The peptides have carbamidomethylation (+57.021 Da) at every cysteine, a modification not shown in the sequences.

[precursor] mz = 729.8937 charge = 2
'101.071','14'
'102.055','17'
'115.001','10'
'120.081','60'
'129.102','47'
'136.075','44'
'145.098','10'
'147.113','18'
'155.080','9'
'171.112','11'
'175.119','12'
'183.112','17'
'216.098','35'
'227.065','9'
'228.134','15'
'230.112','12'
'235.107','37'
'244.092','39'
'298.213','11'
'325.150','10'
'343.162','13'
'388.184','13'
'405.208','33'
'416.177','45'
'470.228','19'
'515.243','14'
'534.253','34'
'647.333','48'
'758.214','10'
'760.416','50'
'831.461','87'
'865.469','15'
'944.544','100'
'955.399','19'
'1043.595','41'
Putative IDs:
1. ATNEVLAILENGSK: 99%
Modifications: none | Precursor mass error: +0.2 ppm | Explained intensity: 69%
Matched peaks:
944.544	y(9)+
831.461	y(8)+
760.416	y(7)+
647.333	y(6)+
129.102	y(1)-H2O+
416.177	b(4)+
1043.595	y(10)+
244.092	internal NE
216.098	internal TN
534.253	y(5)+
405.208	y(4)+
147.113	y(1)+
102.055	imm E
515.243	b(5)+
343.162	internal NEV
388.184	y(4)-NH3+
298.213	internal LAI
325.150	internal NEV-H2O
145.098	a(2)+
155.080	b(2)-H2O+

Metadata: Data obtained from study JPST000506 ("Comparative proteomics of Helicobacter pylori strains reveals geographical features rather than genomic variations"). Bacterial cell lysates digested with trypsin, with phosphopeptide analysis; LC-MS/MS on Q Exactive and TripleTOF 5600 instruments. Sample details: organism: Helicobacter pylori. Peptides were generated by digestion with trypsin.